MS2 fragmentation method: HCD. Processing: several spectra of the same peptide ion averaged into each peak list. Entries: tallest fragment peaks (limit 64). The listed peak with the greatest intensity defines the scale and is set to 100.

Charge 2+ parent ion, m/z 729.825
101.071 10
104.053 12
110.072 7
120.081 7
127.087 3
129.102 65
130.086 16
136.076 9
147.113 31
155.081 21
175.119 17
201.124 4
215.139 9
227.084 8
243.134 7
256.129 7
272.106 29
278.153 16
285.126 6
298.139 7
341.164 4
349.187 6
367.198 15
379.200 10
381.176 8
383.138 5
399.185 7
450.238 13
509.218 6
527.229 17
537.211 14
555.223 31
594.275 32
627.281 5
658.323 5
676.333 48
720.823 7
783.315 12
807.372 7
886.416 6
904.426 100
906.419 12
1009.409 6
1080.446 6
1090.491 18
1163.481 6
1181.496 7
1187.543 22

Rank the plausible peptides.
C[Pyro-carbamidomethyl]KPGEPMPEATMK
Confidence: 99%

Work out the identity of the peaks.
{"Imm-M": 104.053, "internal-PG-28": 127.087, "y1-18": 129.102, "y1-17": 130.086, "y1": 147.113, "internal-PG": 155.081, "b2": 272.106, "y2": 278.153, "internal-PEA": 298.139, "a3": 341.164, "y3": 379.200, "internal-PGEP": 381.176, "internal-PEAT": 399.185, "y4": 450.238, "a5": 527.229, "b5-18": 537.211, "b5": 555.223, "y11^2": 594.275, "internal-PMPEAT": 627.281, "y12^2": 658.323, "y6": 676.333, "prec-18^2": 720.823, "b7": 783.315, "y7": 807.372, "y8-18": 886.416, "y8": 904.426, "b9": 1009.409, "b10": 1080.446, "y10": 1090.491, "b11-18": 1163.481, "b11": 1181.496, "y11": 1187.543}

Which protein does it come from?
Guanosine-inosine kinase (gsk, P0AEW6), residues 199 to 211.

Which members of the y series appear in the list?
y1, y2, y3, y4, y6, y7, y8, y10, y11 and y12.